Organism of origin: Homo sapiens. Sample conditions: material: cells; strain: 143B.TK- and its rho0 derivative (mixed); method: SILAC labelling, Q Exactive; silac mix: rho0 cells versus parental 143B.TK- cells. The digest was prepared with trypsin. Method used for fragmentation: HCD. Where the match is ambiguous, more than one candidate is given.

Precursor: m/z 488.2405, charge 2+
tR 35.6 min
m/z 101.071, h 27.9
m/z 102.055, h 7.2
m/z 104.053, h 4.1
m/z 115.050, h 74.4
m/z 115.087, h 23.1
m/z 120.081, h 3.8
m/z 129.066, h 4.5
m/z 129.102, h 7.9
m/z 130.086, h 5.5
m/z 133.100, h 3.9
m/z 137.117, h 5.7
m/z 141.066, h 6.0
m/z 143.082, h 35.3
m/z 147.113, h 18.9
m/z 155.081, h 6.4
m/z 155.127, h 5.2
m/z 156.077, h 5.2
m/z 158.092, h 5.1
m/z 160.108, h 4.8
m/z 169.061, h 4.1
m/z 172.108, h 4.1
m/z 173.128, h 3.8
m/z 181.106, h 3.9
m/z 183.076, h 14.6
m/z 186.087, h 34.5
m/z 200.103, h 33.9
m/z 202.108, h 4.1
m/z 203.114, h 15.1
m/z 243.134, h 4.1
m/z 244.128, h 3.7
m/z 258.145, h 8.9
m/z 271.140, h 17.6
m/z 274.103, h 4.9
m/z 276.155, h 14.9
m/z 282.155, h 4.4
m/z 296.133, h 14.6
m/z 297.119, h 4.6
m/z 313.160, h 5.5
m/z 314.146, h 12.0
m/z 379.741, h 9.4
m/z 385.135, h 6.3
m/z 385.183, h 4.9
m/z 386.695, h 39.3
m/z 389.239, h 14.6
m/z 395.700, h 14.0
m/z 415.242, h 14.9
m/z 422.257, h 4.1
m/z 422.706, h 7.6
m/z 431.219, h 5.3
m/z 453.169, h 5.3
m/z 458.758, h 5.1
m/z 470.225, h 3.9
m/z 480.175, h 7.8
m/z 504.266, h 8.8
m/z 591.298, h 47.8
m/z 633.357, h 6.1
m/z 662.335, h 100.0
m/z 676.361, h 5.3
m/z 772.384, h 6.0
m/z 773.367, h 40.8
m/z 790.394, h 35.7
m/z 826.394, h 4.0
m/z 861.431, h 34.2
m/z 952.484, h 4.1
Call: [+43.0058]-AAQASDLEK, secure
Monoisotopic mass: 974.4669 Da; Share of listed intensity explained: 73%; Bond coverage: 8 of 8; Order not shown by the fragments: none
Annotation: imm Q (101.07) | imm E (102.06) | b(1)+ (115.05) | y(1)-H2O+ (129.10) | y(1)-NH3+ (130.09) | y(1)+ (147.11) | a(2)+ (158.09) | AQ-CO internal (172.11) | b(2)+ (186.09) | AQ internal (200.10) | LE internal (243.13) | y(2)-H2O+ (258.15) | AQA internal (271.14) | ASD internal (274.10) | y(2)+ (276.16) | b(3)-H2O+ (296.13) | b(3)-NH3+ (297.12) | b(3)+ (314.15) | b(4)+ (385.18) | y(7)-H2O++ (386.70) | y(3)+ (389.24) | y(7)++ (395.70) | y(8)-NH3++ (422.71) | y(8)++ (431.22) | y(4)+ (504.27) | y(5)+ (591.30) | y(6)+ (662.34) | y(7)-H2O+ (772.38) | y(7)-NH3+ (773.37) | y(7)+ (790.39) | y(8)+ (861.43)